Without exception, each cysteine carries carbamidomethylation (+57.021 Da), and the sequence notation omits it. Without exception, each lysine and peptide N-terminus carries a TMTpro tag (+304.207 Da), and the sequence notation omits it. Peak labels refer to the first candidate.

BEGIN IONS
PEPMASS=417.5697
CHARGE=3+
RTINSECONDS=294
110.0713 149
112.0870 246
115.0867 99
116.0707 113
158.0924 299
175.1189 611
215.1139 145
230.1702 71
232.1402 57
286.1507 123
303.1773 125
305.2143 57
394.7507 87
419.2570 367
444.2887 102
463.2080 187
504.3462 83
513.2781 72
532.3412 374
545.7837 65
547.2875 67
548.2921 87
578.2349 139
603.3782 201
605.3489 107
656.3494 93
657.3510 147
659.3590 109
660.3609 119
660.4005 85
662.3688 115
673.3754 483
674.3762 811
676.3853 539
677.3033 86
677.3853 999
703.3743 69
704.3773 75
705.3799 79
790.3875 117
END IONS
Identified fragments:
mz,ion
175.1189,y1
303.1773,y2
463.2080,y3
578.2349,y4
677.3033,y5
790.3875,y6
394.7507,b4++
158.0924,y1-NH3
286.1507,y2-NH3
112.0870,imm(R-NH3)
305.2143,whole tag
Possible peptides: {"RLVDCQR": "very high, 99%"}
PTMs: only the fixed ones
Mass error: -1.0 ppm
Protein match: DNA repair protein RAD50 (Rad50, P70388)
Location: 321-327
Protein's organism: Mus musculus
Observed mass: 1249.687 Da
Order not fixed by the main ion series: none

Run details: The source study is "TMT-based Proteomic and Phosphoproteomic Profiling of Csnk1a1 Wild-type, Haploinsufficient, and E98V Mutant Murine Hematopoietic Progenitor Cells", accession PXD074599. The sample derives from Mus musculus. SDS lysis, PAC/SP3 Lys-C/trypsin digestion, TMTpro 16-plex labelling and pooling, Ti-IMAC phosphoenrichment, high-pH fractionation (46 proteome or 12 phospho fractions), Evosep One 60 SPD, Orbitrap Exploris 480 positive Top10 DDA with HCD. Conditions of this sample: material: hematopoietic progenitor cells; extract: total proteome; mixed genotypes: Csnk1a1 wild type, heterozygous floxed, haploinsufficient, E98V mutant; fraction: 28. Digestion protease: trypsin. Fragmentation: HCD; instrument: Orbitrap Exploris 480.